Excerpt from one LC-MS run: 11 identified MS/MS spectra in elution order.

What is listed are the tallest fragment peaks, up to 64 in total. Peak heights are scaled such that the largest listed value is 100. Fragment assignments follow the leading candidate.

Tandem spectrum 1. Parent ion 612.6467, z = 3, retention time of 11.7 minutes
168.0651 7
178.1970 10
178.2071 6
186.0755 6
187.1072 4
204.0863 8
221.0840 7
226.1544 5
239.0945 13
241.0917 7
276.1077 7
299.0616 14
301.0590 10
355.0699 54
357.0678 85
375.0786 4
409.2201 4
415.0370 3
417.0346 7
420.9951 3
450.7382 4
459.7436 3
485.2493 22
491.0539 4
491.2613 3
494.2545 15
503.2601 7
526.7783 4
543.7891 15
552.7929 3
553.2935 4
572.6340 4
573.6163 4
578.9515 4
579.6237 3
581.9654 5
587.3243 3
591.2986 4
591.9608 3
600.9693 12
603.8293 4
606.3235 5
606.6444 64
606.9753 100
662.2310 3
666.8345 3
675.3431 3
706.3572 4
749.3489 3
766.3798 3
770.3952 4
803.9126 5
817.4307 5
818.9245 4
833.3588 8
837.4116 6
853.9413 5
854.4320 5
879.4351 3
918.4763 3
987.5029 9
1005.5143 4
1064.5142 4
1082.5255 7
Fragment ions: 766.3798 y7 | 837.4116 y8 +A | 675.3431 y13²⁺ | 803.9126 y15²⁺ +KE | 854.4320 y16²⁺ +T | 491.2613 y5-H2O | 749.3489 y7-NH3 | 666.8345 y13-NH3²⁺ | 526.7783 b10-H2O²⁺ | 591.2986 b11-NH3²⁺ | 770.3952 b14-NH3²⁺ | 606.6444 precursor-H2O³⁺ | 606.9753 precursor-NH3³⁺
Putative IDs:
* QTKEQAGQKAQETKGFG: 0.85
* something else: 0.15
Taxon: Physcomitrium patens

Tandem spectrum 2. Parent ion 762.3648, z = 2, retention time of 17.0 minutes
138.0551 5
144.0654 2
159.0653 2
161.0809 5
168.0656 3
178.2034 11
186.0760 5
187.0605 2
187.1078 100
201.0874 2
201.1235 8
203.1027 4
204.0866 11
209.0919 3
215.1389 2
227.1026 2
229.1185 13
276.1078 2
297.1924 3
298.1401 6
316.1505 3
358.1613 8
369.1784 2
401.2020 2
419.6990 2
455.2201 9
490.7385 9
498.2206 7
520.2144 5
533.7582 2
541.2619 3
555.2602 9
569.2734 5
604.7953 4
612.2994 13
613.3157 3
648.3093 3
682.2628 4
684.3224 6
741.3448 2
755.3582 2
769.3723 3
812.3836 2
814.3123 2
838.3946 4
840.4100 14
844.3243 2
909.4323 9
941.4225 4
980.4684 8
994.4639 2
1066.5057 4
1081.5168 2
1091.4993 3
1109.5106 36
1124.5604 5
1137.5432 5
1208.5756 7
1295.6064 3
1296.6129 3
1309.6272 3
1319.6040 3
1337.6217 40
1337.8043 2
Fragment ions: 187.1078 y2 +PA | 316.1505 y3 +E | 684.3224 y7 | 755.3582 y8 +A | 1295.6064 y13 | 648.3093 y13²⁺ | 229.1185 b2 +VE | 769.3723 b7 | 840.4100 b8 +A | 1066.5057 b10 +PE | 533.7582 b10²⁺ | 1137.5432 b11 +A | 569.2734 b11²⁺ | 1208.5756 b12 +A | 604.7953 b12²⁺ | 1337.6217 b13 +E | 298.1401 y3-H2O | 369.1784 y4-H2O | 1109.5106 y11-H2O | 555.2602 y11-H2O²⁺ | 1319.6040 b13-H2O | 201.1235 a2 | 1309.6272 a13 | 201.0874 EA internal | 209.0919 EP-H2O internal | 227.1026 EP internal | 297.1924 PAK internal | 498.2206 PEAAE internal | 541.2619 PAKDE internal | 612.2994 PAKDEA internal | 1296.6129 y13 isotope
Putative IDs:
* VEPAKDEAPEAAEPA: 0.99
Taxon: Physcomitrium patens

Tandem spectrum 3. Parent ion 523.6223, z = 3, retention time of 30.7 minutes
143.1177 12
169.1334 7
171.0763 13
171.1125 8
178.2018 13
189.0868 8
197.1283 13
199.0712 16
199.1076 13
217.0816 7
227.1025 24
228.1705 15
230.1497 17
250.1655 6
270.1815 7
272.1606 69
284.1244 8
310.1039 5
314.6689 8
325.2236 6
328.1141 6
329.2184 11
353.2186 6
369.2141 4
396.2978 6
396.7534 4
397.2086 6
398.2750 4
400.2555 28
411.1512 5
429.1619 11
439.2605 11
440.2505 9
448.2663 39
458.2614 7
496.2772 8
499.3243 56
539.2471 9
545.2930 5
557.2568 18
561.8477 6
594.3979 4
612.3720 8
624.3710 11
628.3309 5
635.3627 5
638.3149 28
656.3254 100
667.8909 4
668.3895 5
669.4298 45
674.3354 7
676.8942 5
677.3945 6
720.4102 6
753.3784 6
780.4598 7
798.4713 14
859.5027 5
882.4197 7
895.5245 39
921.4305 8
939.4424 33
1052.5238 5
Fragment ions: 272.1606 y3 +PVG | 400.2555 y4 +K | 499.3243 y5 +V | 250.1655 y5²⁺ | 669.4298 y7 +GI | 798.4713 y8 +E | 895.5245 y9 +P | 448.2663 y9²⁺ | 561.8477 y11²⁺ +KV | 612.3720 y12²⁺ +T | 676.8942 y13²⁺ +E | 720.4102 y14²⁺ +S | 217.0816 b2 +ES | 674.3354 b6 | 780.4598 y8-H2O | 439.2605 y9-H2O²⁺ | 667.8909 y13-H2O²⁺ | 199.0712 b2-H2O | 328.1141 b3-H2O | 429.1619 b4-H2O | 557.2568 b5-H2O | 656.3254 b6-H2O | 753.3784 b7-H2O | 882.4197 b8-H2O | 939.4424 b9-H2O | 1052.5238 b10-H2O | 189.0868 a2 | 143.1177 GI-CO internal | 169.1334 VP-CO internal | 171.1125 GI internal | 197.1283 VP internal | 199.1076 PE-CO internal | 227.1025 PE internal | 228.1705 KV internal | 230.1497 TK internal | 270.1815 GIV internal | 284.1244 PEG internal | 325.2236 KVP internal | 329.2184 TKV internal | 397.2086 PEGI internal | 398.2750 GIVK internal | 458.2614 ETKV internal | 496.2772 PEGIV internal | 624.3710 PEGIVK internal | 668.3895 y13-H2O²⁺ isotope | 677.3945 y13²⁺ isotope
Putative IDs:
* ESETKVPEGIVKPVG: 0.99
Taxon: Physcomitrium patens

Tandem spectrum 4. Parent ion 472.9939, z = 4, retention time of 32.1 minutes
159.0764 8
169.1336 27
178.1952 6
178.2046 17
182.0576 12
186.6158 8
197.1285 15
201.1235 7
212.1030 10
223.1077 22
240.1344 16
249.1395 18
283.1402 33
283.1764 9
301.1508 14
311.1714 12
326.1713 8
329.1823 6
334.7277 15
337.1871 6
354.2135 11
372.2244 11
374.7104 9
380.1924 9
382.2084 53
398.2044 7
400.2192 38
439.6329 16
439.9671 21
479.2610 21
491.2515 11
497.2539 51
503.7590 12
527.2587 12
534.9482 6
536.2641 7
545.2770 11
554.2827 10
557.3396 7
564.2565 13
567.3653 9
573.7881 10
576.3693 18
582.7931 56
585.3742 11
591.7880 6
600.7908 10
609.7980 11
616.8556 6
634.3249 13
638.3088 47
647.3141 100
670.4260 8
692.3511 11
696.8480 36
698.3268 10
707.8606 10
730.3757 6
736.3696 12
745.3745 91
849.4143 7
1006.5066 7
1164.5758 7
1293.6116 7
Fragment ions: 223.1077 y2 +FG | 564.2565 y5 +HGF | 692.3511 y6 +K | 1006.5066 y9 +GEK | 503.7590 y9²⁺ | 554.2827 y10²⁺ +T | 1164.5758 y11 +G | 582.7931 y11²⁺ | 1293.6116 y12 +E | 647.3141 y12²⁺ | 696.8480 y13²⁺ +V | 745.3745 y14²⁺ +P | 497.2539 y14³⁺ | 301.1508 b4 | 400.2192 b5 +V | 545.2770 y10-H2O²⁺ | 573.7881 y11-H2O²⁺ | 638.3088 y12-H2O²⁺ | 736.3696 y14-H2O²⁺ | 283.1402 b4-H2O | 382.2084 b5-H2O | 479.2610 b6-H2O | 372.2244 a5 | 159.0764 GT internal | 169.1336 VP-CO internal | 197.1285 VP internal | 201.1235 TV internal | 326.1713 PVE internal | 329.1823 AGTV internal
Putative IDs:
* AAGTVPVEGTGEKKHGFFG: 0.99
Taxon: Physcomitrium patens

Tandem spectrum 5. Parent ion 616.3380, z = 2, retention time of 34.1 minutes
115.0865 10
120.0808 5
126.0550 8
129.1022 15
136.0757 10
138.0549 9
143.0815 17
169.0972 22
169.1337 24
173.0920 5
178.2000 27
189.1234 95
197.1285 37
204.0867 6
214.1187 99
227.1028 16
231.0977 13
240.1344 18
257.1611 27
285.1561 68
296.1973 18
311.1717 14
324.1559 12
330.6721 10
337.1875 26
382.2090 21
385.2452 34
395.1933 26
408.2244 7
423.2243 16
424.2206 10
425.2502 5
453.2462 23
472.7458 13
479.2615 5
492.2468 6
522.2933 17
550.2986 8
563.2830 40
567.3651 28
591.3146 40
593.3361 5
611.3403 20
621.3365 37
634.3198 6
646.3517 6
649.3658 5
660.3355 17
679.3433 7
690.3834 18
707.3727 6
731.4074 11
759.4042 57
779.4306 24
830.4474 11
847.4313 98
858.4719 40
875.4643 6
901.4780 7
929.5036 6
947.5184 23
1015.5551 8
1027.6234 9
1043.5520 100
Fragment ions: 189.1234 y2 +VA | 385.2452 y4 +PV | 611.3403 y6 +PE | 779.4306 y8 +PA | 947.5184 y10 +PA | 143.0815 b2 +AA | 214.1187 b3 +A | 285.1561 b4 +A | 382.2090 b5 +P | 453.2462 b6 +A | 550.2986 b7 +P | 621.3365 b8 +A | 847.4313 b10 +PE | 1043.5520 b12 +PV | 929.5036 y10-H2O | 115.0865 a2 | 257.1611 a4 | 425.2502 a6 | 1015.5551 a12 | 169.0972 AP internal | 169.1337 PV-CO internal | 197.1285 PV internal | 227.1028 PE internal | 240.1344 AAP internal | 296.1973 PVV internal | 311.1717 AAAP internal | 324.1559 PEP internal | 337.1875 APAP internal | 395.1933 PAPE internal | 423.2243 PEPV internal | 492.2468 PAPEP internal | 522.2933 PEPVV internal | 563.2830 PAPAPE internal | 591.3146 PAPEPV internal
Putative IDs:
* AAAAPAPAPEPVVA: 0.99
Taxon: Physcomitrium patens

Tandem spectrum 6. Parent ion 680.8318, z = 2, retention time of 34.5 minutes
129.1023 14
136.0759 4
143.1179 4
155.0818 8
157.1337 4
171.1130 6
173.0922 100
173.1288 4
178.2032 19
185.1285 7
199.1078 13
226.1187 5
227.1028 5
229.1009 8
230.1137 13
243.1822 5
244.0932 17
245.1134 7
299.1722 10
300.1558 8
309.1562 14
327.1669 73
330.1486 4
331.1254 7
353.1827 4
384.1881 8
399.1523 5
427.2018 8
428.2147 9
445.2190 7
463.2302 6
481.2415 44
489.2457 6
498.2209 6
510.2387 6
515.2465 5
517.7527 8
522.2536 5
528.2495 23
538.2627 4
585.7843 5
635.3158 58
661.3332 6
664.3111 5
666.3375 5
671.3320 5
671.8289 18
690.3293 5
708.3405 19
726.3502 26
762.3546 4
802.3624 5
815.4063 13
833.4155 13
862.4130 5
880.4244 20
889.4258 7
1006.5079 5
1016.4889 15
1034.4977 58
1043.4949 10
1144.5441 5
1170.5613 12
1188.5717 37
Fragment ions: 173.0922 y2 +PG | 230.1137 y3 +G | 327.1669 y4 +P | 384.1881 y5 +G | 481.2415 y6 +P | 538.2627 y7 +G | 635.3158 y8 +P | 833.4155 y10 +PT | 199.1078 b2 +TP | 300.1558 b3 +T | 528.2495 b5 +PM | 726.3502 b7 +PT | 880.4244 b9 +PG | 1034.4977 b11 +PG | 1188.5717 b13 +PG | 155.0818 y2-H2O | 309.1562 y4-H2O | 815.4063 y10-H2O | 1043.4949 y12-H2O | 1144.5441 y13-H2O | 510.2387 b5-H2O | 708.3405 b7-H2O | 862.4130 b9-H2O | 1016.4889 b11-H2O | 1170.5613 b13-H2O | 171.1130 a2 | 1006.5079 a11 | 671.8289 precursor-H2O²⁺ | 229.1009 PM internal | 330.1486 TPM internal | 353.1827 PTPG internal | 427.2018 PTPM internal | 463.2302 PGPGPG internal
Putative IDs:
* TPTPMPTPGPGPGPG: 0.99
Taxon: Physcomitrium patens

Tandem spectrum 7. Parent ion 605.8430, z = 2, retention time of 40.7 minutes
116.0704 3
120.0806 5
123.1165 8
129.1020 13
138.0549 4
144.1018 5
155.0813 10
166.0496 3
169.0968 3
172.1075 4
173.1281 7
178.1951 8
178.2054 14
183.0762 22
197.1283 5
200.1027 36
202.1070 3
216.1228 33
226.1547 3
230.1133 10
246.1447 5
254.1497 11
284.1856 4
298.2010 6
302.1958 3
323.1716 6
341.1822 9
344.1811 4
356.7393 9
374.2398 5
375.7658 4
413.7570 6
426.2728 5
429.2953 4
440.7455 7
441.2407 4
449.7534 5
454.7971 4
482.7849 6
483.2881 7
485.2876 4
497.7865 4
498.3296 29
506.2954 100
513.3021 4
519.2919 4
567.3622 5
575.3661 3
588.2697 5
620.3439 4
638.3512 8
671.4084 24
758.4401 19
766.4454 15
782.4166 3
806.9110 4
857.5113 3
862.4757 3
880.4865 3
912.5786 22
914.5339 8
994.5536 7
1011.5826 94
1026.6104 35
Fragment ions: 246.1447 y2 +NL | 374.2398 y3 +K | 671.4084 y6 +PSL | 758.4401 y7 +S | 857.5113 y8 +V | 914.5339 y9 +G | 1011.5826 y10 +P | 506.2954 y10²⁺ | 200.1027 b2 +AQ | 994.5536 y10-NH3 | 497.7865 y10-NH3²⁺ | 183.0762 b2-NH3 | 172.1075 a2 | 155.0813 PG internal | 254.1497 PGV internal | 341.1822 PGVS internal | 426.2728 PSLK internal
Putative IDs:
* AQPGVSPSLKNL: 0.99

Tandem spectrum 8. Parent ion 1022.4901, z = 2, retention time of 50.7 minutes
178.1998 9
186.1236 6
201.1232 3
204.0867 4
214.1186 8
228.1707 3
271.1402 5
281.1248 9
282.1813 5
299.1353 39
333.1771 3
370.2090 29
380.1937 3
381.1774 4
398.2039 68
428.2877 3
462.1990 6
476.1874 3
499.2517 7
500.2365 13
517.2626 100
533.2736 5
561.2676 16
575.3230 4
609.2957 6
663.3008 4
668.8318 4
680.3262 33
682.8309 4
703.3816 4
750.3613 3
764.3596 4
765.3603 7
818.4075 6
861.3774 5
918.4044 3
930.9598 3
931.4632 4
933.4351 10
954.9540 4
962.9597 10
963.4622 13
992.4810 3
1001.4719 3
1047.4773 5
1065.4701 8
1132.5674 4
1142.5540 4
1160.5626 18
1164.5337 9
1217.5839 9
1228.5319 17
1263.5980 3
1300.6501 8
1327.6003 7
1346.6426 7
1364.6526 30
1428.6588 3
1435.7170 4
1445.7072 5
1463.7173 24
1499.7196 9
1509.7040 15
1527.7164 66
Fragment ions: 333.1771 y3 +NVT | 517.2626 y5 +PS | 680.3262 y6 +Y | 201.1232 b2 +VT | 428.2877 b4 +VK | 575.3230 b5 +M(+15.99) | 703.3816 b7 +GA | 818.4075 b8 +D | 933.4351 b9 +D | 1047.4773 b11 +GG | 1160.5626 b12 +L | 1217.5839 b13 +G | 609.2957 b13²⁺ | 1364.6526 b14 +F | 682.8309 b14²⁺ | 1527.7164 b15 +Y | 764.3596 b15²⁺ | 962.9597 b19²⁺ | 499.2517 y5-H2O | 500.2365 y5-NH3 | 663.3008 y6-NH3 | 282.1813 b3-H2O | 1142.5540 b12-H2O | 1300.6501 b14-CH4SO | 1346.6426 b14-H2O | 1463.7173 b15-CH4SO | 1509.7040 b15-H2O | 1132.5674 a12 | 1499.7196 a15 | 186.1236 NV-CO internal | 214.1186 NV internal | 228.1707 VK internal | 281.1248 PSN-H2O internal | 299.1353 PSN internal | 398.2039 PSNV internal | 462.1990 YPSN internal | 963.4622 b19²⁺ isotope
Putative IDs:
* VTVKM(+15.99)GADDGGLGFYPSNVT: 0.99
Taxon: Physcomitrium patens

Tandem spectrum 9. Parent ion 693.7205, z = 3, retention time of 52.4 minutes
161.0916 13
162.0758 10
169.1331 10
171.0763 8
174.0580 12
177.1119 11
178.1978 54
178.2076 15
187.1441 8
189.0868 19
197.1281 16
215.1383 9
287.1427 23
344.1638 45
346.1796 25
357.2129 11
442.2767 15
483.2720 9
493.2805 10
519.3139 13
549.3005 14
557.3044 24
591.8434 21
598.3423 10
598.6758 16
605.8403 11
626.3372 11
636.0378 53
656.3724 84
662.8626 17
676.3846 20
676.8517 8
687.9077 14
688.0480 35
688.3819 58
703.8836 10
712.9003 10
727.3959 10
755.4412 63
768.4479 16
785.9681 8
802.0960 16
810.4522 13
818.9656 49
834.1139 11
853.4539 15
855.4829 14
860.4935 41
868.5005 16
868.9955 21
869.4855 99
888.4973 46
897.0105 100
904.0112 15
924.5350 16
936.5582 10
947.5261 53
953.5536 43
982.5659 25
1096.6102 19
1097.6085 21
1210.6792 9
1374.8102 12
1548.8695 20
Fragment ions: 442.2767 y4 | 557.3044 y5 +D | 656.3724 y6 +V | 755.4412 y7 +V | 869.4855 y8 +N | 982.5659 y9 +L | 1096.6102 y10 +N | 818.9656 y15²⁺ | 868.5005 y16²⁺ +V | 897.0105 y17²⁺ +G | 598.3423 y17³⁺ | 953.5536 y18²⁺ +I | 636.0378 y18³⁺ | 174.0580 b1 +(+42.01)-M | 287.1427 b2 +I | 344.1638 b3 +G | 727.3959 b7 | 855.4829 b8 +K | 549.3005 b10²⁺ +QN | 1210.6792 b11 +L | 605.8403 b11²⁺ | 662.8626 b12²⁺ +N | 483.2720 b9-H2O²⁺ | 703.8836 b13-NH3²⁺ | 888.4973 b16-H2O²⁺ | 688.0480 precursor-NH3³⁺ | 598.6758 y17³⁺ isotope | 688.3819 precursor-NH3³⁺ isotope | 868.9955 y16²⁺ isotope | 1097.6085 y10 isotope
Putative IDs:
* (+42.01)-MIGVGRAKQNLNVVDRPLG: 0.99
Taxon: Physcomitrium patens

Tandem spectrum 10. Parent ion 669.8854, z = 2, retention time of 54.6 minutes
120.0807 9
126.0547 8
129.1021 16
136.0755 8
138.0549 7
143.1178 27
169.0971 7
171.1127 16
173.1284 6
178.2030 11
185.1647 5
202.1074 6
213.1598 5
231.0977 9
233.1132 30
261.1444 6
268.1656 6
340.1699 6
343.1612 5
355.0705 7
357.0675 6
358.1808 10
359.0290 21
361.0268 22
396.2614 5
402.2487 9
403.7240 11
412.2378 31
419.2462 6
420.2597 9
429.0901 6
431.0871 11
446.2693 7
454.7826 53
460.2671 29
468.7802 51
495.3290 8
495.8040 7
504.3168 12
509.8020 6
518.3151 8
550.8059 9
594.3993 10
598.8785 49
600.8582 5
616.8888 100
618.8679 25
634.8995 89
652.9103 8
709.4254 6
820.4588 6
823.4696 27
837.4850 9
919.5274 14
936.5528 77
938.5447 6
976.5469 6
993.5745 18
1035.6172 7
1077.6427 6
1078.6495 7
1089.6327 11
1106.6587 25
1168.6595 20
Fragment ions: 233.1132 y2 +VD | 1168.6595 y11 | 171.1127 b2 +AV | 268.1656 b3 +P | 993.5745 b10 | 1106.6587 b11 +L | 420.2597 b5-H2O | 976.5469 b10-NH3 | 1089.6327 b11-NH3 | 143.1178 a2
Putative IDs:
* AVPAVKVVDNLVD: 0.90
Taxon: Physcomitrium patens

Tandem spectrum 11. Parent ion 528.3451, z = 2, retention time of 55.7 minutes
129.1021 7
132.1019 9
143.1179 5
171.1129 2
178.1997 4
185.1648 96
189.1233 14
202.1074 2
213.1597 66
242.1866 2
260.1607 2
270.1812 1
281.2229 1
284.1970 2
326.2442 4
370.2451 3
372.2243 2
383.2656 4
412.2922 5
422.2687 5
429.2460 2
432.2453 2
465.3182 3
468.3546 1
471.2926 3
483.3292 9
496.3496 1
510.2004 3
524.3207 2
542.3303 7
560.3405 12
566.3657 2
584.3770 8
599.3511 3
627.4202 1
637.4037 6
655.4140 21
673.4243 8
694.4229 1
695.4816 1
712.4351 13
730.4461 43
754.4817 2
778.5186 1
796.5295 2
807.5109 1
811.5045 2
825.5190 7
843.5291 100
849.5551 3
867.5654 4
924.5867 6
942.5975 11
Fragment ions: 132.1019 y1 +L | 189.1233 y2 +G | 260.1607 y3 +A | 432.2453 y5 +AT | 560.3405 y6 +K | 673.4243 y7 +L | 730.4461 y8 +G | 843.5291 y9 +L | 422.2687 y9²⁺ | 942.5975 y10 +V | 213.1597 b2 +IV | 326.2442 b3 +L | 383.2656 b4 +G | 496.3496 b5 +L | 695.4816 b7 +KA | 796.5295 b8 +T | 867.5654 b9 +A | 924.5867 b10 +G | 171.1129 y2-H2O | 542.3303 y6-H2O | 655.4140 y7-H2O | 712.4351 y8-H2O | 825.5190 y9-H2O | 778.5186 b8-H2O | 849.5551 b9-H2O | 185.1648 a2 | 468.3546 a5 | 242.1866 LK internal | 270.1812 VLG internal | 284.1970 LGL internal | 370.2451 GLKA internal | 372.2243 KATA internal | 412.2922 LGLK internal
Putative IDs:
* IVLGLKATAGL: 0.99

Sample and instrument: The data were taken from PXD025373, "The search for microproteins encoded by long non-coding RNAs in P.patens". Derived from Physcomitrium patens. Endogenous peptide extraction as described previously; LC-MS/MS on a Q Exactive HF. Sample conditions: material: gametophore; extract: endogenous peptides. Data were acquired on peptides that had not been treated with a protease. The instrument was Q Exactive HF, and the fragmentation method was HCD.